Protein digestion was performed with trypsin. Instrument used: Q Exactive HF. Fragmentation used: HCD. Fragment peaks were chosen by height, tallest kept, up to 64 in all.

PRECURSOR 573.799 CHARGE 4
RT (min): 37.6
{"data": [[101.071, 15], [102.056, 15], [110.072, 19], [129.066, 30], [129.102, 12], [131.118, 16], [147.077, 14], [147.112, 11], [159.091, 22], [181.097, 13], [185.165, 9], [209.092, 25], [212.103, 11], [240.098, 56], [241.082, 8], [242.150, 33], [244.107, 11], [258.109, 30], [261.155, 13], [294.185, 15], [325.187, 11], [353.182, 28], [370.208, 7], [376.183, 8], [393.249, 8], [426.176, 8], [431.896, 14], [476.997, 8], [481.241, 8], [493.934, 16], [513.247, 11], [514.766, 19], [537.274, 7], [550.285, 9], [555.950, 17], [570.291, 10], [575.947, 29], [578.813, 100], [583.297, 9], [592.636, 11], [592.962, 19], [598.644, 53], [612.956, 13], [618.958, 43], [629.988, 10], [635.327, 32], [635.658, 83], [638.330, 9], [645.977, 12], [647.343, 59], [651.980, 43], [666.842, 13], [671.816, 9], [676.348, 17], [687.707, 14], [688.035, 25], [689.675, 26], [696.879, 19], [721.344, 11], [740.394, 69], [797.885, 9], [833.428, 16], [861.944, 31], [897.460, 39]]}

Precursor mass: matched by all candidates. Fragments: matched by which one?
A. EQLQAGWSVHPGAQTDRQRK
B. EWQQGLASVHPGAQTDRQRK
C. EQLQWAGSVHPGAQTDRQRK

Candidate A. Matches (b and y ions) = 15 for A, 8 for B and 11 for C.

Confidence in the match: 99%
Annotation: y_10++ (578.813), y_13++ (740.394), y_11++ (647.343), b_2-H2O (240.098), y_16+++ (598.644), y_16++ (897.460), QL internal (242.150), y_15++ (861.944), AG internal (129.066), b_2 (258.109), b_3-H2O (353.182), immonium W (159.091), y_12++ (696.879), immonium H (110.072), y_14+++ (555.950), y_14++ (833.428), y_13+++ (493.934), a_1 (102.056), immonium Q (101.071), y_4++ (294.185), y_11+++ (431.896), y_1-H2O (129.102), y_1 (147.112), GW internal (244.107), b_5 (570.291), y_11-H2O++ (638.330), b_2-NH3 (241.082), b_4-H2O (481.241), QLQ internal (370.208)